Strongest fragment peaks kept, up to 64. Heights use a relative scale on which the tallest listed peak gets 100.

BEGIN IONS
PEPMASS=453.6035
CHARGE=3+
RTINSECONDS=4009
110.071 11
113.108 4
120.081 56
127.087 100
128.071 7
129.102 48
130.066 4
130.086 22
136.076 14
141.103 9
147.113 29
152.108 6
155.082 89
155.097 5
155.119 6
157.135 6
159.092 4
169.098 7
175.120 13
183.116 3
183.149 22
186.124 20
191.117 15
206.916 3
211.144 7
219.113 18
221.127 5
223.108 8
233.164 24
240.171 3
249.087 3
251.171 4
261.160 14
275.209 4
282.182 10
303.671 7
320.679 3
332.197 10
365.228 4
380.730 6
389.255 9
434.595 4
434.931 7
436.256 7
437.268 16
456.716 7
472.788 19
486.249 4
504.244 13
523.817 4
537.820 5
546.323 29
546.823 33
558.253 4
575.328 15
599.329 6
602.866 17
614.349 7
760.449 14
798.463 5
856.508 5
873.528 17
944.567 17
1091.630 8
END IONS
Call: GPIFALK[+57.0215]WNKK (90%)
PTMs: carbamidomethylation on K7
Elemental formula: C66H103N17O14
Precursor error: +1.2 ppm
Share of listed intensity explained: 76%
Precursor neutral mass: 1357.789 Da
Order taken from the database: none
Fragment assignments:
a2 127.087
b2 155.082
immonium F 120.081
y1-H2O 129.102
y8(2+) M+1 546.823
y1 147.113
y8(2+) 546.323
int(IF-CO) 233.164
int(PI-CO) 183.149
y1-NH3 130.086
y7(2+) 472.788
int(FA) 219.113
y7 944.567
y6 873.528
y9(2+) 602.866
y6(2+) 437.268
int(FA-CO) 191.117
y4 575.328
y5 760.449
int(IF) 261.160
int(IFA) 332.197
y3 389.255
y8 1091.630
int(PI) 211.144
y5(2+) 380.730
int(LK[+57.0215]WN) 599.329
y6-NH3 856.508
y2 275.209
int(K[+57.0215]WN) 486.249
y10(3+) 434.595
immonium W 159.092
a3 240.171

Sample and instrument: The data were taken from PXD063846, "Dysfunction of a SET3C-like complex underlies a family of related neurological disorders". Sample organism: Mus musculus. Sample conditions: strain: Flp-In T-REx 293; material: cells; genotype: TBLR1 knockout; treatment: bait: wild-type TBLR1-mCherry. Proteins were proteolysed with trypsin. Fragmentation: HCD.